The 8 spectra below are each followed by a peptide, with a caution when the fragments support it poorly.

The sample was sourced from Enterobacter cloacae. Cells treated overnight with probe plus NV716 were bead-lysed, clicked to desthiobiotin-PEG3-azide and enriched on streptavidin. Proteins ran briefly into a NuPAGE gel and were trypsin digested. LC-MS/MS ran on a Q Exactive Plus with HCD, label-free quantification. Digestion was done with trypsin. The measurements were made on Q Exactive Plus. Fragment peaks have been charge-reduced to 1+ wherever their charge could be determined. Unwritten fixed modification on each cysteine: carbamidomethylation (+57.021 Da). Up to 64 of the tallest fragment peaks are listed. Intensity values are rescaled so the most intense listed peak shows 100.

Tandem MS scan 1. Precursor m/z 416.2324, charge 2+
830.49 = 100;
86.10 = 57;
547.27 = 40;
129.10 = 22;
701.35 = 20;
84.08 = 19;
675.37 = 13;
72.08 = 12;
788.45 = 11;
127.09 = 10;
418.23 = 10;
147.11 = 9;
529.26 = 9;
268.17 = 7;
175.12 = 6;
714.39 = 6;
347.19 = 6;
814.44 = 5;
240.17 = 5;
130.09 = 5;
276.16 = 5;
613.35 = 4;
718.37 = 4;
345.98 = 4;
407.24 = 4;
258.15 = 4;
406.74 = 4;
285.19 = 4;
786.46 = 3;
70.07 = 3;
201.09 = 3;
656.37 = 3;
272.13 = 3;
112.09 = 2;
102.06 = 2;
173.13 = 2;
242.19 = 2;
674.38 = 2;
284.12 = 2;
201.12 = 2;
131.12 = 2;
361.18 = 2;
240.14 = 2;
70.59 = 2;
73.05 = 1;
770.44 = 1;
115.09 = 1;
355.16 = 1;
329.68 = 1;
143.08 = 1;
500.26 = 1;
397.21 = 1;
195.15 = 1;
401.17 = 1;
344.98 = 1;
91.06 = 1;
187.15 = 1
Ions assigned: 147.11 [y1] | 276.16 [y2] | 347.19 [y3] | 418.23 [y4] | 547.27 [y5] | 718.37 [y6] | 285.19 [b2] | 129.10 [y1-H2O] | 130.09 [y1-NH3] | 258.15 [y2-H2O] | 529.26 [y5-H2O] | 701.35 [y6-NH3] | 268.17 [b2-NH3] | 397.21 [b3-NH3] | 272.13 [internal-EAA] | 401.17 [internal-EAAE] | 84.08 [immonium K-NH3] | 86.10 [immonium L/I] | 102.06 [immonium E]
Best hit: LK[+43.0058]EAAEK
Confidence in the match: 0.85
Residues whose order the peaks leave open: none

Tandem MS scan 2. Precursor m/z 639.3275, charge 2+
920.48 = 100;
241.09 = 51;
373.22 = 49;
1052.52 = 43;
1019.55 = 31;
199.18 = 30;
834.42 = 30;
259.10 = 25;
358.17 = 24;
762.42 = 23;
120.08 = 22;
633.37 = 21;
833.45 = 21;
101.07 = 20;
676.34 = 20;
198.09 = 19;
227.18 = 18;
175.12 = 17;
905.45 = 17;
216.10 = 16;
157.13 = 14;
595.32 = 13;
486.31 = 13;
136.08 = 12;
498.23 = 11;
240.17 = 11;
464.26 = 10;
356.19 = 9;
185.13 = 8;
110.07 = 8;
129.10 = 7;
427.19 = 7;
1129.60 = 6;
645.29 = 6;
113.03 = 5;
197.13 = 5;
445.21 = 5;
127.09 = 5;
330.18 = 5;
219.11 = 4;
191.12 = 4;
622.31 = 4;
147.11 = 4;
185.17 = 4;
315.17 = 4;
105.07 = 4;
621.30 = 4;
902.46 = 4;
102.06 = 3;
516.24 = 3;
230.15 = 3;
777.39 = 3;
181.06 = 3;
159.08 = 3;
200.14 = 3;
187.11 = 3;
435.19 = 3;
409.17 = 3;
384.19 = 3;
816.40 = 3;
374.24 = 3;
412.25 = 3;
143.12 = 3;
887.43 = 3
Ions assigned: 175.12 [y1] | 373.22 [y3] | 486.31 [y4] | 633.37 [y5] | 762.42 [y6] | 833.45 [y7] | 920.48 [y8] | 1019.55 [y9] | 259.10 [b2] | 358.17 [b3] | 445.21 [b4] | 516.24 [b5] | 645.29 [b6] | 356.19 [y3-NH3] | 1129.60 [y10-H2O] | 241.09 [b2-H2O] | 427.19 [b4-H2O] | 498.23 [b5-H2O] | 887.43 [b8-H2O] | 330.18 [a3] | 159.08 [internal-SA] | 187.11 [internal-VS] | 315.17 [internal-QVS] | 435.19 [internal-SAEF] | 101.07 [immonium Q] | 102.06 [immonium E] | 120.08 [immonium F]
Best hit: [+43.0058]-SQVSAEFIPTR
Confidence in the match: 0.90
Residues whose order the peaks leave open: S1-Q2, P9-T10

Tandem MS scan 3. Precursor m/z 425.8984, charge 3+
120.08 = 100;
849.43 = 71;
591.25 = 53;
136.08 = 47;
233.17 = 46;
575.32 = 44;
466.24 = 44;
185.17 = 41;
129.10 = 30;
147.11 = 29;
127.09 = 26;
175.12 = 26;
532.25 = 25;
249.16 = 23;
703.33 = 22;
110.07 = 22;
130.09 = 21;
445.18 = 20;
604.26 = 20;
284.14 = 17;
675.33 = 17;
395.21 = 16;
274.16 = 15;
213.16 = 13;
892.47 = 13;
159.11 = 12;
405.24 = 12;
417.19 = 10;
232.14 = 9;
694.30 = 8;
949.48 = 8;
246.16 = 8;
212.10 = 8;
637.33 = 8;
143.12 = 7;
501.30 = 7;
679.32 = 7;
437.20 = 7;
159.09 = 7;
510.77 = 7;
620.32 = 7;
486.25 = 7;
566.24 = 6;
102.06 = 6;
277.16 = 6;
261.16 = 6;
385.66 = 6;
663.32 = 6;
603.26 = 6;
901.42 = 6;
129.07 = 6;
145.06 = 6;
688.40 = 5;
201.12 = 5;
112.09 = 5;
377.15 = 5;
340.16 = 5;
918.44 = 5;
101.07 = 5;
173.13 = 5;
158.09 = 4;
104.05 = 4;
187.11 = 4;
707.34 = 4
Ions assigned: nothing assigned
Best hit: unassigned

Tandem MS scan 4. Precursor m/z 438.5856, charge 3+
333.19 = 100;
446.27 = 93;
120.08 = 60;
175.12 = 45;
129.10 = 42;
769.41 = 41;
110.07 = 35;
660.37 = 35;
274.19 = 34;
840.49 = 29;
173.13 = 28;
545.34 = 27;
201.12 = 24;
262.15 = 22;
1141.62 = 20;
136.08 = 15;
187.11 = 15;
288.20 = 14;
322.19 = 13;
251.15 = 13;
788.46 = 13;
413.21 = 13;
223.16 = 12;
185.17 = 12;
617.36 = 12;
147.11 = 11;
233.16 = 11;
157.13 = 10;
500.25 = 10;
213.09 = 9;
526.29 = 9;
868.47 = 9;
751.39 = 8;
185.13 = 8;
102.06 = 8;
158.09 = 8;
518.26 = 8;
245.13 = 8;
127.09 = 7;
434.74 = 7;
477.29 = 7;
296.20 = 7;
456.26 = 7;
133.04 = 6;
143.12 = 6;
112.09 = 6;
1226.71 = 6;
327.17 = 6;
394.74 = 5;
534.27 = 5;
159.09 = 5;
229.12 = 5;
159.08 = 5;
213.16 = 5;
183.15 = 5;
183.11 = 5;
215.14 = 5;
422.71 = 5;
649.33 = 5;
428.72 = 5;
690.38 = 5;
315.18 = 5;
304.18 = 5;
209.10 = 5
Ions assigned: 175.12 [y1] | 262.15 [y2] | 333.19 [y3] | 446.27 [y4] | 545.34 [y5] | 660.37 [y6] | 788.46 [y7] | 394.74 [y7++] | 1226.71 [y11] | 201.12 [b2] | 413.21 [b4] | 526.29 [b5] | 769.41 [b7] | 868.47 [b8] | 434.74 [b8++] | 158.09 [y1-NH3] | 245.13 [y2-NH3] | 315.18 [y3-H2O] | 183.11 [b2-H2O] | 751.39 [b7-H2O] | 173.13 [a2] | 840.49 [a8] | 157.13 [internal-LA-CO] | 159.08 [internal-AS] | 185.13 [internal-LA] | 185.17 [internal-VL-CO] | 213.09 [internal-T[-18.0106]E] | 213.16 [internal-VL] | 102.06 [immonium E] | 112.09 [immonium R-NH3]
Best hit: SLT[-18.0106]EIKDVLASR
Confidence in the match: 0.50
Next best: SLTE[-18.0106]IKDVLASR 0.30
The doubt is over which residue is modified.

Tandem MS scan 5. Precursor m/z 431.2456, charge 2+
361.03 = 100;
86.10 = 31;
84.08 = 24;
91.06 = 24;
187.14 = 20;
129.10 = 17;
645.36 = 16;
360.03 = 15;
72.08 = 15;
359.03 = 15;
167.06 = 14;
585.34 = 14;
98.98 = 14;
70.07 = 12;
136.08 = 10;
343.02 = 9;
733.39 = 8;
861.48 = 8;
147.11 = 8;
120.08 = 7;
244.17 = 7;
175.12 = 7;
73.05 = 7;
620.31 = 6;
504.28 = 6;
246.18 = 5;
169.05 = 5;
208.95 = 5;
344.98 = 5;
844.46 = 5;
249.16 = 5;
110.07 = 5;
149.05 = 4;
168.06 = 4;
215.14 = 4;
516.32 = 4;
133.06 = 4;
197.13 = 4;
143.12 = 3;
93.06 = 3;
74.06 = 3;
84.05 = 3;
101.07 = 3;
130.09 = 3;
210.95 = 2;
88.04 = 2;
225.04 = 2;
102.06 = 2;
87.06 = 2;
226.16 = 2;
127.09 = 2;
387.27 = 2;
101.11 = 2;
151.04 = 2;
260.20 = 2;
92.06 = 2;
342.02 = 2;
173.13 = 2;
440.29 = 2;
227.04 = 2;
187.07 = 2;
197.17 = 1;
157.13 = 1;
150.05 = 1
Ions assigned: 147.11 [y1] | 244.17 [y2] | 620.31 [y5] | 733.39 [y6] | 504.28 [b4] | 129.10 [y1-H2O] | 130.09 [y1-NH3] | 226.16 [y2-H2O] | 101.11 [a1] | 861.48 [precursor] | 70.07 [immonium P] | 84.08 [immonium K-NH3] | 86.10 [immonium L/I] | 87.06 [immonium N] | 88.04 [immonium D] | 120.08 [immonium F]
Best hit: KLDFNPK
Confidence in the match: 0.80

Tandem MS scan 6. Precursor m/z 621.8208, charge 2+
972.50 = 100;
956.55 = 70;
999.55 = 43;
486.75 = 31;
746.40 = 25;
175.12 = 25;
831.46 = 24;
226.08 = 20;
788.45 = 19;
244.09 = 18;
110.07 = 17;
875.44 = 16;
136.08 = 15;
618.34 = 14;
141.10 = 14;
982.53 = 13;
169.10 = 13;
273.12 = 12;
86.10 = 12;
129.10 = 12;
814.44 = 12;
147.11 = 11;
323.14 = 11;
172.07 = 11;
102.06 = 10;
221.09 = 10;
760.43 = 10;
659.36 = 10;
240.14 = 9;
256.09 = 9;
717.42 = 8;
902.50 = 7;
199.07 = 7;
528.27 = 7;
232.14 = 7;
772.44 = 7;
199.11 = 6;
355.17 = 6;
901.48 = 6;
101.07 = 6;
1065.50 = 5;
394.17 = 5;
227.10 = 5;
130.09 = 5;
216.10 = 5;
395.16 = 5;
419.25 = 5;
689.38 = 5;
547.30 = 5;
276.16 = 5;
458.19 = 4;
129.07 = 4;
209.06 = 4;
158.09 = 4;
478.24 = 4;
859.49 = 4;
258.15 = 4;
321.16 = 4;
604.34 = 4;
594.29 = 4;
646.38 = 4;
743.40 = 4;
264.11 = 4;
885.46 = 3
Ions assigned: 147.11 [y1] | 276.16 [y2] | 689.38 [y5] | 760.43 [y6] | 831.46 [y7] | 902.50 [y8] | 999.55 [y9] | 244.09 [b2] | 129.10 [y1-H2O] | 130.09 [y1-NH3] | 258.15 [y2-H2O] | 743.40 [y6-NH3] | 814.44 [y7-NH3] | 885.46 [y8-NH3] | 982.53 [y9-NH3] | 226.08 [b2-H2O] | 323.14 [b3-H2O] | 394.17 [b4-H2O] | 395.16 [b4-NH3] | 102.06 [a1] | 216.10 [a2] | 240.14 [internal-PAA] | 86.10 [immonium L/I]
Best hit: ENPAAAK[+43.0058]EIEK
Confidence in the match: 0.90
Residues whose order the peaks leave open: E1-N2, K7-I9

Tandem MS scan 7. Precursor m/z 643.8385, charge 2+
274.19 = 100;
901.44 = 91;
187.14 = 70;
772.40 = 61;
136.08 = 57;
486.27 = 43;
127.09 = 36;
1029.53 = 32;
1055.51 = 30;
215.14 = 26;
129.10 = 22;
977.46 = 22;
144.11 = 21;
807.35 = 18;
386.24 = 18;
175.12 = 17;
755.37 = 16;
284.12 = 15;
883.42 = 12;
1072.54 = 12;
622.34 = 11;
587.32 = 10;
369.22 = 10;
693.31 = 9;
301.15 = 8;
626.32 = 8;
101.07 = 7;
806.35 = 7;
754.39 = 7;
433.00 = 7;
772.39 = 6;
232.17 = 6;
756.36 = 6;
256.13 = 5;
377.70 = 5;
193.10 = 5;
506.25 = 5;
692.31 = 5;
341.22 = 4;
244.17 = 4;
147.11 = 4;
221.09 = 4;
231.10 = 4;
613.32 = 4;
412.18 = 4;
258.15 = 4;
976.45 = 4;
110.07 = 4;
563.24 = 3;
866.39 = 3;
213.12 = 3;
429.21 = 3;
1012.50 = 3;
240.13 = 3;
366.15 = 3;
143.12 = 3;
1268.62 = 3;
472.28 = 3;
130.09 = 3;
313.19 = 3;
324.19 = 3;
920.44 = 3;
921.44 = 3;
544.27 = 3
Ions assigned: 175.12 [y1] | 274.19 [y2] | 486.27 [y4] | 587.32 [y5] | 772.40 [y7] | 901.44 [y8] | 1072.54 [y9] | 215.14 [b2] | 386.24 [b3] | 754.39 [y7-H2O] | 755.37 [y7-NH3] | 377.70 [y7-H2O++] | 883.42 [y8-H2O] | 1055.51 [y9-NH3] | 369.22 [b3-NH3] | 626.32 [b5-NH3] | 187.14 [a2] | 256.13 [internal-GTP] | 301.15 [internal-K[+43.0058]E] | 429.21 [internal-K[+43.0058]EQ] | 101.07 [immonium Q]
Best hit: TLK[+43.0058]EQGTPDVR
Confidence in the match: 0.85
Residues whose order the peaks leave open: T1-L2, Q5-G6, P8-D9

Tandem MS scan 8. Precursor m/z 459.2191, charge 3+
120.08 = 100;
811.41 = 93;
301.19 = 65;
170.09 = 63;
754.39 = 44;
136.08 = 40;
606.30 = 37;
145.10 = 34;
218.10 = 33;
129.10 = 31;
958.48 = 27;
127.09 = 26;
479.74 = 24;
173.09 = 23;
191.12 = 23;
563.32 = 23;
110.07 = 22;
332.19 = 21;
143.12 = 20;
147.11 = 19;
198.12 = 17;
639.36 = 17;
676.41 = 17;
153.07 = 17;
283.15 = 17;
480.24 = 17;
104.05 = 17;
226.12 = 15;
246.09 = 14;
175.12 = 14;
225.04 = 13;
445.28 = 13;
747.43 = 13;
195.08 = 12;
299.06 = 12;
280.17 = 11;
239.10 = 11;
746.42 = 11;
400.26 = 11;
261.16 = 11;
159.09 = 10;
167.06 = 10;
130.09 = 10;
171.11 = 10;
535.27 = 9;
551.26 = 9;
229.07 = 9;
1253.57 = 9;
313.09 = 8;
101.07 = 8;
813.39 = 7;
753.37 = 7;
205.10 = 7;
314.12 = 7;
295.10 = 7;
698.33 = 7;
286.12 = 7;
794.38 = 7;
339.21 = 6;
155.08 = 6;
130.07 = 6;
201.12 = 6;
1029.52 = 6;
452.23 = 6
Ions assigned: 147.11 [y1] | 261.16 [y2] | 332.19 [y3] | 445.28 [y4] | 639.36 [y6] | 754.39 [y7] | 811.41 [y8] | 958.48 [y9] | 479.74 [y9++] | 1029.52 [y10] | 246.09 [b2] | 129.10 [y1-H2O] | 130.09 [y1-NH3] | 794.38 [y8-NH3] | 229.07 [b2-NH3] | 218.10 [a2] | 104.05 [immonium M] | 110.07 [immonium H] | 120.08 [immonium F]
Best hit: NMTAFGN[+0.9840]GHIANK
Confidence in the match: 0.99
Residues whose order the peaks leave open: N1-M2, G8-H9